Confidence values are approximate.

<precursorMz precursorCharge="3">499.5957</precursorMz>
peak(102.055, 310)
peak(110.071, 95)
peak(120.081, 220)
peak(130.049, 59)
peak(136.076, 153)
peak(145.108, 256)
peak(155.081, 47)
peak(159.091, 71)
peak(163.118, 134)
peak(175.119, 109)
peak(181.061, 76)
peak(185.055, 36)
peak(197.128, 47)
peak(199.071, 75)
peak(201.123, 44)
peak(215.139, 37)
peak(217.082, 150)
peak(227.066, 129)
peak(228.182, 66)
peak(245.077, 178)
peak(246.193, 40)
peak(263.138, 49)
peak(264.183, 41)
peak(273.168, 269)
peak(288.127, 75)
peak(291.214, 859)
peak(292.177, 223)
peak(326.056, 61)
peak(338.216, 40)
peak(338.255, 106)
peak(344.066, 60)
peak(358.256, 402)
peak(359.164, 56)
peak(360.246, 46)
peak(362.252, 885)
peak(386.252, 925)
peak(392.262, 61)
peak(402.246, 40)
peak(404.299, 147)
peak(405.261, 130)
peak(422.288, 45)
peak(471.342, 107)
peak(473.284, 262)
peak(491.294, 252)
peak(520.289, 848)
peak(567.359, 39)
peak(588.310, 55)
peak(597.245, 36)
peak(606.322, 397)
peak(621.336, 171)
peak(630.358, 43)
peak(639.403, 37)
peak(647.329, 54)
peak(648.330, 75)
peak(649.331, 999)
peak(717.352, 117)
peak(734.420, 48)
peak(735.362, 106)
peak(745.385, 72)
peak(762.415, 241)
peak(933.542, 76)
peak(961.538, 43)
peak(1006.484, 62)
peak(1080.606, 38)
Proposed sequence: (itraq4)-FLDELEDEAK(itraq4) (0.99)
Modifications: an iTRAQ 4-plex tag on the N-terminus and an iTRAQ 4-plex tag on K10; Monoisotopic mass: 1495.7650 Da; Error: +0.2 ppm; Share of listed intensity explained: 63%; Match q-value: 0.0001; Observed mass: 1495.765 Da
Peak labels: immonium E at 102.055, immonium F at 120.081, tag ion at 145.108, internal DE-CO at 217.082, internal DE-H2O at 227.066, internal DE at 245.077, a1 at 264.183, y1 at 291.214, b1 at 292.177, y2 at 362.252, b2 at 405.261, y3-H2O at 473.284, y3 at 491.294, b3 at 520.289, y4-H2O at 588.310, y4 at 606.322, a4 at 621.336, b4 at 649.331, y5-H2O at 717.352, a5 at 734.420, y5 at 735.362, b5 at 762.415, b7 at 1006.484

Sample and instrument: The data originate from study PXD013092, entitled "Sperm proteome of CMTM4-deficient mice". The biological material was derived from Mus musculus. Recorded for this sample: material: sperm; itraq mix: Cmtm4 knockout and wild type. enzyme=trypsin. The instrument in this experiment was Q Exactive.